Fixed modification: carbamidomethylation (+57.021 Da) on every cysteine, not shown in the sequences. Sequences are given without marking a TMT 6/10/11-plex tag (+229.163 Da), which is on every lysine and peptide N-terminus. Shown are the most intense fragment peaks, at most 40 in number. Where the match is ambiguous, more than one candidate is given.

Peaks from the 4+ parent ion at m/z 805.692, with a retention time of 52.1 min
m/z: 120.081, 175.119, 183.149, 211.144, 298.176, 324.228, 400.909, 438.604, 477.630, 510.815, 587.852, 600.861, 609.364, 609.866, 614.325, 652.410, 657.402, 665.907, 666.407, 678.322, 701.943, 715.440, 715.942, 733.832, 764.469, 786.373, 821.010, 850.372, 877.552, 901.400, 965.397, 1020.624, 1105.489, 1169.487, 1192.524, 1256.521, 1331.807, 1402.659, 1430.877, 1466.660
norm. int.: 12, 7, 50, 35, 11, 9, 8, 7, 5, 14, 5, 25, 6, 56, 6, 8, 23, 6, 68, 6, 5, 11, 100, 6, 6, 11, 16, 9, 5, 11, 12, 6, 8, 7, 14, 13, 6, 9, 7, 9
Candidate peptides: {"KVGYNPTIVPILPISGFN[Deamidated]GDNM[Oxidation]LER": 0.98}
Calculated mass: 3218.7415 Da; Protein match: Elongation factor 1-alpha (A0A2D1N515); Residues whose order the peaks leave open: K1-N5, P6-T7, P13-I14, G16-F17, G19-D20, N21-E24
Fragment ions:
m/z 120.081: immonium F
m/z 175.119: y_1
m/z 183.149: int PI-CO
m/z 211.144: int PI
m/z 298.176: int PIS
m/z 324.228: int PIL
m/z 510.815: b_5++
m/z 600.861: b_7-H2O++
m/z 609.866: b_7++
m/z 614.325: y_5-CH4SO
m/z 657.402: b_8-H2O++
m/z 666.407: b_8++
m/z 678.322: y_5
m/z 715.942: b_9++
m/z 733.832: y_13++
m/z 764.469: b_10++
m/z 786.373: y_7-CH4SO
m/z 821.010: b_11++
m/z 850.372: y_7
m/z 877.552: b_12++
m/z 901.400: y_8-CH4SO
m/z 965.397: y_8
m/z 1020.624: b_5
m/z 1105.489: y_10-CH4SO
m/z 1169.487: y_10
m/z 1192.524: y_11-CH4SO
m/z 1256.521: y_11
m/z 1331.807: b_8
m/z 1402.659: y_13-CH4SO
m/z 1430.877: b_9
m/z 1466.660: y_13

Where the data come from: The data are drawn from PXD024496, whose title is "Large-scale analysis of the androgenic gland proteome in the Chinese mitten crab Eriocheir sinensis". The sample analysed here came from Eriocheir sinensis. The sample: material: androgenic gland. enzyme=trypsin. Mass spectrometer: Q Exactive HF. Fragmentation method: HCD.